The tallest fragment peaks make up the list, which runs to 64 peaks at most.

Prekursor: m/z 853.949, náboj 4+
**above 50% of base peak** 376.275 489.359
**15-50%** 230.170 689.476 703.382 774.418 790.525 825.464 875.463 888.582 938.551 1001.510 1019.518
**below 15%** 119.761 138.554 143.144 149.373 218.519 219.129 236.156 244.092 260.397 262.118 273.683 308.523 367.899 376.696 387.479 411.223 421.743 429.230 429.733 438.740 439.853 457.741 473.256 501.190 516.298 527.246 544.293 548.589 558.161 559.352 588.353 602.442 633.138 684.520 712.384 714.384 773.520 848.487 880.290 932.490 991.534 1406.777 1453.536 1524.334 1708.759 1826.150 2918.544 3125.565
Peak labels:
376.275 → y(1)
489.359 → y(2)
602.442 → y(3)
689.476 → y(4)
790.525 → y(5)
588.353 → b(4)
703.382 → b(5)
774.418 → b(6)
875.463 → b(7)
932.490 → b(8)
1019.518 → b(9)
1001.510 → b(9)-H2O
244.092 → int. EN
230.170 → cleaved tag
Ranking:
  (+229.16)-LGTSDATGSLQGDSM(+15.99)TETVAENIVTSILK(+229.16) (90%)
Bond coverage: 11 of 28
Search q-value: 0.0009
Protein match: Synemin (SYNM, O15061)
Organism: Homo sapiens
Neutral mass: 3411.767 Da

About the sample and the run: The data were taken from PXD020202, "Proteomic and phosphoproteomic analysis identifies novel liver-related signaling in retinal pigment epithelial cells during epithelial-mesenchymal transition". This one is from Homo sapiens. Experimental condition: strain: hiPSC-derived retinal pigment epithelium (from IMR-90 fibroblast iPSCs); material: cells. The digestion used trypsin. For these measurements the instrument was Q Exactive. These are deconvoluted peaks, so an ion of higher charge, the precursor included, can appear at its 1+ m/z.